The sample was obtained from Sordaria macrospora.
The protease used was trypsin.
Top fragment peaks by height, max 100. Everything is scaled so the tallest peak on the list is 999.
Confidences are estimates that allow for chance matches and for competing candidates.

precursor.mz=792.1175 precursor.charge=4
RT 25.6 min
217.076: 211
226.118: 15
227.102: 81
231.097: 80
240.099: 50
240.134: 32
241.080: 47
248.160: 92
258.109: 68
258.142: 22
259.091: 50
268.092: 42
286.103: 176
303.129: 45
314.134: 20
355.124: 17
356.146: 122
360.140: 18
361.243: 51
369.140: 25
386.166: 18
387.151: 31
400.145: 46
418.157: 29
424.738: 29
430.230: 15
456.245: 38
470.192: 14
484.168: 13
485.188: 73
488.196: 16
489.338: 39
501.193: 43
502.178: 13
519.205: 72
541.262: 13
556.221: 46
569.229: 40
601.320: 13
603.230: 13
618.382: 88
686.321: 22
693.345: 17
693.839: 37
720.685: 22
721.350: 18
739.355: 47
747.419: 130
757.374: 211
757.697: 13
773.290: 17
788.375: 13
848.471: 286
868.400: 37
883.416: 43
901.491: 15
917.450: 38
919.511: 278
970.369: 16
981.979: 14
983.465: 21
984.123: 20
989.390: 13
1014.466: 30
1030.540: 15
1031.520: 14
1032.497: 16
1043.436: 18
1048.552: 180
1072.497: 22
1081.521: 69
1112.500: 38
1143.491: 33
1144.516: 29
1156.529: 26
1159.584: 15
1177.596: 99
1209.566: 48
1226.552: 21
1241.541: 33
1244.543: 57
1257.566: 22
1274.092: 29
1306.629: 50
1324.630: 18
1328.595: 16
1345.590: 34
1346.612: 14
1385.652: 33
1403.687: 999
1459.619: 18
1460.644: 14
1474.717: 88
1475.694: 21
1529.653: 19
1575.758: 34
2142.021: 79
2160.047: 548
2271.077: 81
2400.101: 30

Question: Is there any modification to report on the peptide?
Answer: No, none.

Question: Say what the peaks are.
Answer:
- 248.16: y_2
- 361.24: y_3
- 489.34: y_4
- 618.38: y_5
- 747.42: y_6
- 848.47: y_7
- 424.74: y_7^2+
- 919.51: y_8
- 1048.55: y_9
- 1177.60: y_10
- 1306.63: y_11
- 1403.69: y_12
- 1474.72: y_13
- 1575.76: y_14
- 2160.05: y_19
- 720.69: y_19^3+
- 418.16: b_4
- 519.21: b_5
- 901.49: y_8-H2O
- 1030.54: y_9-H2O
- 1031.52: y_9-NH3
- 1159.58: y_10-H2O
- 693.35: y_12-H2O^2+
- 693.84: y_12-NH3^2+
- 2142.02: y_19-H2O
- 2271.08: y_20-NH3
- 2400.10: y_21-NH3
- 286.10: b_3-H2O
- 400.15: b_4-H2O
- 501.19: b_5-H2O
- 502.18: b_5-NH3
- 603.23: b_6-NH3
- 226.12: internal QP
- 227.10: internal PE
- 231.10: internal TE
- 240.10: internal EQ-H2O
- 240.13: internal EK-H2O
- 241.08: internal EE-H2O
- 258.11: internal EQ
- 258.14: internal EK
- 259.09: internal EE
- 303.13: internal TSN
- 356.15: internal PEE
- 360.14: internal TEE
- 369.14: internal EEQ-H2O
- 387.15: internal EEQ
- 430.23: internal KETA
- 456.25: internal PTEK
- 485.19: internal PEEE
- 488.20: internal TEEQ
- 556.22: internal PEEEA

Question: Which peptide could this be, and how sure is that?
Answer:
1. DTSNTTEEQPTEKETAPEEEATEEKITK, probability 0.99